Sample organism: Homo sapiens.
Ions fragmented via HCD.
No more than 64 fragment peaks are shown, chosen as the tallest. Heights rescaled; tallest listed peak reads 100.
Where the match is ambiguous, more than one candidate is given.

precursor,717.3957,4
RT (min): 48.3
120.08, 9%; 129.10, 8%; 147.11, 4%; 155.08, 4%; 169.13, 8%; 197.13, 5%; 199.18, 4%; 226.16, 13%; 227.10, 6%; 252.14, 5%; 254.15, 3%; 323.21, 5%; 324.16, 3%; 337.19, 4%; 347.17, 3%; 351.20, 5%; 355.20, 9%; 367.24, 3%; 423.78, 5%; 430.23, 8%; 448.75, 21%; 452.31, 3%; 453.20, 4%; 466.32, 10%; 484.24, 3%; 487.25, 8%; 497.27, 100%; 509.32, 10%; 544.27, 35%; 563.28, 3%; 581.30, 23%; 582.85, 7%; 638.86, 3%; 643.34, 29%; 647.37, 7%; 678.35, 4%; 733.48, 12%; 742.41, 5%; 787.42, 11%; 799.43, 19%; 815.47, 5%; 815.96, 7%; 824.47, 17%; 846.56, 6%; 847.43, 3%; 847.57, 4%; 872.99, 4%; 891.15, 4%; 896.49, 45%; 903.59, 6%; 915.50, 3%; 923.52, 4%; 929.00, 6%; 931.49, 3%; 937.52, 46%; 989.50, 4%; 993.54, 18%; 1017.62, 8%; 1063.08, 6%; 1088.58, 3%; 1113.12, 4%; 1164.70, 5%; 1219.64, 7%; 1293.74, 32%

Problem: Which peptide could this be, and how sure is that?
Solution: PVLRPGILGNFEPKEPEPPGVVGGPGEK
Estimated confidence: 0.99

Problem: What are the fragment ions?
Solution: immonium F at 120.08 | y1-H2O at 129.10 | y1 at 147.11 | int PG at 155.08 | a2 at 169.13 | b2 at 197.13 | int PK at 226.16 | int EP at 227.10 | int PPG at 252.14 | int PGV at 254.15 | int PEP at 324.16 | int EPK-H2O at 337.19 | int PPGV at 351.20 | int EPK at 355.20 | b7++ at 367.24 | b8++ at 423.78 | y4 at 430.23 | y10++ at 448.75 | int EPEP at 453.20 | b4 at 466.32 | int EPKE at 484.24 | y5 at 487.25 | y11++ at 497.27 | b10++ at 509.32 | y6 at 544.27 | int PKEPE at 581.30 | b11++ at 582.85 | b12-NH3++ at 638.86 | y7 at 643.34 | b12++ at 647.37 | int PKEPEP at 678.35 | b7 at 733.48 | y8 at 742.41 | y16++ at 787.42 | y9 at 799.43 | b15-H2O++ at 815.47 | b15-NH3++ at 815.96 | b15++ at 824.47 | b8 at 846.56 | b16++ at 872.99 | y10 at 896.49 | b9 at 903.59 | b17-NH3++ at 929.00 | b17++ at 937.52 | y11 at 993.54 | b10 at 1017.62 | b20++ at 1063.08 | b11 at 1164.70 | y13 at 1219.64 | b12 at 1293.74

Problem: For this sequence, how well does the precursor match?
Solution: The calculated m/z is 717.3920, so the error is +5.2 ppm.

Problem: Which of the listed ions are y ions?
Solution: y1, y4, y5, y6, y7, y8, y9, y10, y11, y13 and y16.

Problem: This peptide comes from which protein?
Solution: N-acetylgalactosaminyltransferase 7 (GALNT7, Q86SF2), residues 125 to 152.

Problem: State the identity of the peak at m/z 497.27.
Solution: At m/z 497.27 the ion is y11++, which denotes the last 11 residues (PPGVVGGPGEK), charge 2+.